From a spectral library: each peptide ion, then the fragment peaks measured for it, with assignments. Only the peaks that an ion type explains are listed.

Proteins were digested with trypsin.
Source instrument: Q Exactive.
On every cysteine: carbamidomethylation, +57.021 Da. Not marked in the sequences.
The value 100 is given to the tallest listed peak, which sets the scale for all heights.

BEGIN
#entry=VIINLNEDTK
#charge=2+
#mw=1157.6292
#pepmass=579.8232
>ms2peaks
129.102; 25 [y1-H2O] | 130.086; 8 [y1-NH3] |
147.113; 8 [y1] | 185.165; 100 [a2] |
213.159; 43 [b2] | 342.178; 6 [int NLN] |
363.187; 7 [y3] | 492.229; 10 [y4] |
606.271; 13 [y5] | 702.335; 11 [y6-NH3] |
719.351; 9 [y6] | 833.401; 15 [y7] |
946.471; 36 [y8]
END
Match confidence: firm

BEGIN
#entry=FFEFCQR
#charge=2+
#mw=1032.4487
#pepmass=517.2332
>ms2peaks
101.071; 3 [Q immonium] | 120.081; 100 [F immonium] |
133.043; 4 [C(cam) immonium] | 175.119; 6 [y1] |
249.124; 4 [int FE-CO] | 267.150; 15 [a2] |
277.119; 3 [int FE] | 286.151; 3 [y2-NH3] |
289.097; 1 [int CQ] | 295.146; 2 [b2] |
303.180; 1 [y2] | 446.183; 2 [y3-NH3] |
463.207; 4 [y3] | 610.274; 15 [y4] |
721.297; 4 [y5-H2O] | 739.320; 24 [y5] |
886.380; 5 [y6]
END
Match confidence: firm